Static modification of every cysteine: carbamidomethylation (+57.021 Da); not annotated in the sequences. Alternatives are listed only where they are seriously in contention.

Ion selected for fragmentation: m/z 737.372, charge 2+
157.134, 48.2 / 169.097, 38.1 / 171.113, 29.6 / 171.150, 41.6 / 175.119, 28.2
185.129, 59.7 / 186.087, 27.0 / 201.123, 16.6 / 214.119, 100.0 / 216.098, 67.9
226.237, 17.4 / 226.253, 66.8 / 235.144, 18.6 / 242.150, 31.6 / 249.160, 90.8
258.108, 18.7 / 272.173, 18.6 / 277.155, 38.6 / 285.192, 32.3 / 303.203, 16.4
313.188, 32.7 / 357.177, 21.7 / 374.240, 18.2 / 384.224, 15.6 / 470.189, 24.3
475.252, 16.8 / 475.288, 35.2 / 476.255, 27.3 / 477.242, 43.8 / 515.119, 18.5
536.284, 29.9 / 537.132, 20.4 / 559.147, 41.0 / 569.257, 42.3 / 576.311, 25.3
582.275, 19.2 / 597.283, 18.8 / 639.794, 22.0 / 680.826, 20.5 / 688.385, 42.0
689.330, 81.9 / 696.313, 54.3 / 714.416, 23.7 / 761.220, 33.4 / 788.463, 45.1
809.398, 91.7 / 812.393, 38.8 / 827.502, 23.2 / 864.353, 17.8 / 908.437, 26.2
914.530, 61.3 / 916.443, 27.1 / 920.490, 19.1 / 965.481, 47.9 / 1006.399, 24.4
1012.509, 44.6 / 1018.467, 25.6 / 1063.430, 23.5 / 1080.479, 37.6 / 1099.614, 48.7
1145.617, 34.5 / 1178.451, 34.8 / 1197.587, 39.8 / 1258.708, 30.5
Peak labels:
303.203	y3 +GVK
374.240	y4 +A
475.288	y5 +T
812.393	y8 +S[+79.9663]AV
1012.509	y10 +SI
1197.587	y12 +GQ
680.826	y13++ +Y
277.155	b2 +LY
285.192	y3-H2O
714.416	y8-H3PO4
827.502	y9-H3PO4
914.530	y10-H3PO4
1099.614	y12-H3PO4
249.160	a2
688.385	prec-H3PO4++
Call: LYGQSIS[+79.9663]AVTAGVK
Chance of being right: 98%
Modified residues: phosphorylation on S7
Elemental formula: C62H105N16O23P
Monoisotopic mass: 1472.7276 Da
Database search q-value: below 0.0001
Measured neutral mass: 1472.729 Da
Order taken from the database: G3-Q4, S5-I6, S7-V9, G12-K14

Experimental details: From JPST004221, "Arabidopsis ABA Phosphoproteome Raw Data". Material from Arabidopsis thaliana was analysed. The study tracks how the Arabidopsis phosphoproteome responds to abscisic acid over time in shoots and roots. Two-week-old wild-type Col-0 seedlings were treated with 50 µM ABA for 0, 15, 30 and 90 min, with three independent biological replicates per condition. The sample: strain: Col-0; genotype: wild type; material: shoot; treatment: abscisic acid (ABA); dose: 50 µM; time: 90 min; extract: phosphopeptide enrichment (HAMMOC). Enzyme used for proteolysis: trypsin. Precursors were fragmented using HCD; instrument: Q Exactive.